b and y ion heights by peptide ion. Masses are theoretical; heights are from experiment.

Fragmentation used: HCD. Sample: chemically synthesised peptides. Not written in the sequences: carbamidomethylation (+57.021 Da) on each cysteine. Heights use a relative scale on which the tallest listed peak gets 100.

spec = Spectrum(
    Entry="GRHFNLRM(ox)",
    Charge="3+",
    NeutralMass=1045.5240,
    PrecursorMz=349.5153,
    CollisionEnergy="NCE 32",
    data=[(161.581, 2, "y2++"), (166.053, 7, "y1"), (176.098, 25, "b3++"), (214.130, 94, "b2"), (249.632, 5, "b4++"), (306.654, 26, "b5++"), (322.154, 7, "y2"), (351.189, 100, "b3"), (363.196, 5, "b6++"), (435.238, 13, "y3"), (495.259, 2, "y7++"), (498.257, 10, "b4"), (549.281, 16, "y4"), (612.300, 13, "b5"), (696.350, 2, "y5")]
)

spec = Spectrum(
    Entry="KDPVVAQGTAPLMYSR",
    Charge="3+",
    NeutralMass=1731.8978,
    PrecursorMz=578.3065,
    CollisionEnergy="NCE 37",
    data=[(175.119, 10, "y1"), (244.129, 14, "b2"), (262.151, 4, "y2"), (305.682, 5, "b6++"), (369.711, 1, "b7++"), (383.699, 14, "y6++"), (398.222, 1, "b8++"), (419.218, 1, "y7++"), (425.214, 12, "y3"), (440.250, 11, "b4"), (539.319, 26, "b5"), (556.255, 44, "y4"), (610.356, 17, "b6"), (669.339, 29, "y5"), (738.414, 4, "b7"), (766.392, 100, "y6"), (795.436, 5, "b8"), (837.429, 15, "y7"), (896.484, 3, "b9"), (938.476, 7, "y8"), (967.521, 2, "b10"), (995.498, 14, "y9"), (1123.556, 1, "y10")]
)

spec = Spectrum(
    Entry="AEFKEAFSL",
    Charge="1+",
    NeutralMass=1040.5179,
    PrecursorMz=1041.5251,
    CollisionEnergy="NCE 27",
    data=[(201.087, 6, "b2"), (348.155, 12, "b3"), (476.250, 32, "b4"), (605.293, 52, "b5"), (676.330, 80, "b6"), (694.377, 17, "y6"), (823.398, 100, "b7"), (841.445, 25, "y7"), (910.430, 44, "b8")]
)

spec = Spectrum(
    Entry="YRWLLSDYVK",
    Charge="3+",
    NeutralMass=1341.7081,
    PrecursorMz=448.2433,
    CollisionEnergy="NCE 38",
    data=[(147.113, 46, "y1"), (246.181, 33, "y2"), (253.629, 5, "b3++"), (320.172, 100, "b2"), (409.245, 27, "y3"), (506.251, 69, "b3"), (524.271, 15, "y4"), (590.330, 2, "y9++"), (611.304, 50, "y5"), (619.335, 76, "b4"), (724.388, 11, "y6"), (732.419, 5, "b5"), (934.478, 3, "b7")]
)

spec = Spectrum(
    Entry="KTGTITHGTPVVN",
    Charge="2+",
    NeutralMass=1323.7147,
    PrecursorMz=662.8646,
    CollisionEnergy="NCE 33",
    data=[(133.061, 49, "y1"), (230.150, 7, "b2"), (232.129, 53, "y2"), (287.171, 1, "b3"), (331.198, 2, "y3"), (370.208, 5, "b7++"), (388.219, 2, "b4"), (398.719, 8, "b8++"), (428.250, 38, "y4"), (449.243, 51, "b9++"), (469.259, 1, "y9++"), (497.769, 32, "b10++"), (501.303, 6, "b5"), (529.298, 6, "y5"), (547.304, 100, "b11++"), (586.320, 1, "y6"), (596.838, 31, "b12++"), (602.351, 6, "b6"), (723.378, 6, "y7"), (739.410, 12, "b7"), (796.431, 7, "b8"), (824.426, 4, "y8"), (897.479, 51, "b9"), (937.510, 3, "y9"), (994.532, 2, "b10"), (1038.558, 1, "y10"), (1093.600, 31, "b11"), (1095.579, 6, "y11"), (1192.668, 7, "b12"), (1196.627, 6, "y12")]
)

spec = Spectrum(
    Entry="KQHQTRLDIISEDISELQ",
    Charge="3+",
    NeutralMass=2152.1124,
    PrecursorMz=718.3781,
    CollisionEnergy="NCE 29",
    data=[(147.076, 100, "y1"), (257.161, 2, "b2"), (260.160, 41, "y2"), (389.203, 2, "y3"), (394.220, 2, "b3"), (476.235, 2, "y4"), (504.273, 3, "b8++"), (522.278, 6, "b4"), (560.815, 8, "b9++"), (589.319, 6, "y5"), (617.357, 14, "b10++"), (660.873, 7, "b11++"), (725.394, 9, "b12++"), (782.908, 81, "b13++"), (839.450, 36, "b14++"), (882.966, 25, "b15++"), (947.487, 74, "b16++"), (1004.029, 28, "b17++"), (1007.538, 3, "b8"), (1120.622, 3, "b9"), (1233.706, 3, "b10")]
)